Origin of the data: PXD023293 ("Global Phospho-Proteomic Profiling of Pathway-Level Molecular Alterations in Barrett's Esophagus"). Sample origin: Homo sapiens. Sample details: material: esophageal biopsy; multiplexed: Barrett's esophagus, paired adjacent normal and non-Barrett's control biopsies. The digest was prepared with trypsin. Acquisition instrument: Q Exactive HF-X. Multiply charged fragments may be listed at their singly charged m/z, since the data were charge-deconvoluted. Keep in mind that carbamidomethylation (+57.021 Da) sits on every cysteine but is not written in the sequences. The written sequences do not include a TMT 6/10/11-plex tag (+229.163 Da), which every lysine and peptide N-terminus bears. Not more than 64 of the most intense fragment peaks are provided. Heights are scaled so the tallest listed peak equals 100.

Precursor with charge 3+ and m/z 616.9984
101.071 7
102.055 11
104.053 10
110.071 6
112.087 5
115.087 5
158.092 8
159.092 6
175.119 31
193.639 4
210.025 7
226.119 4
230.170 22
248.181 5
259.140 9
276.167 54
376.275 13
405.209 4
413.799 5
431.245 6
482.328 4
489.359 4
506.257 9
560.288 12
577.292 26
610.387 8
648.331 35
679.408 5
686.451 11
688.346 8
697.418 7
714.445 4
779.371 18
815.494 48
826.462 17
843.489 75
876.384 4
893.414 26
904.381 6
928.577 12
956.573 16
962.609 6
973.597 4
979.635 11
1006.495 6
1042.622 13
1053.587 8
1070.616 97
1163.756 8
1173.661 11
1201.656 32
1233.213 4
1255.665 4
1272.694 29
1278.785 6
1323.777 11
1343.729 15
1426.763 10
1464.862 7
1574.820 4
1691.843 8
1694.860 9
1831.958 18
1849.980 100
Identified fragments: 175.119: y1 +R, 276.167: y2 +T, 405.209: y3 +E, 506.257: y4 +T, 577.292: y5 +A, 648.331: y6 +A, 779.371: y7 +M, 893.414: y8 +N, 1006.495: y9 +I, 193.639: b1++ +R, 714.445: b4 +LQS, 843.489: b5 +E, 956.573: b6 +I, 1070.616: b7 +N, 1201.656: b8 +M, 1272.694: b9 +A, 1343.729: b10 +A, 158.092: y1-NH3, 259.140: y2-NH3, 876.384: y8-NH3, 482.328: b2-NH3, 610.387: b3-NH3, 697.418: b4-NH3, 826.462: b5-NH3, 1053.587: b7-NH3, 1255.665: b9-NH3, 1426.763: b11-H2O, 686.451: a4, 815.494: a5, 928.577: a6, 1042.622: a7, 1173.661: a8, 101.071: Imm-Q, 102.055: Imm-E, 104.053: Imm-M, 112.087: Imm-R-NH3, 230.170: cleaved tag
Call: RLQSEINMAATETR - confident, 99%
Precursor error: +0.4 ppm; Intensity explained: 71%; Bonds covered: 11 of 13; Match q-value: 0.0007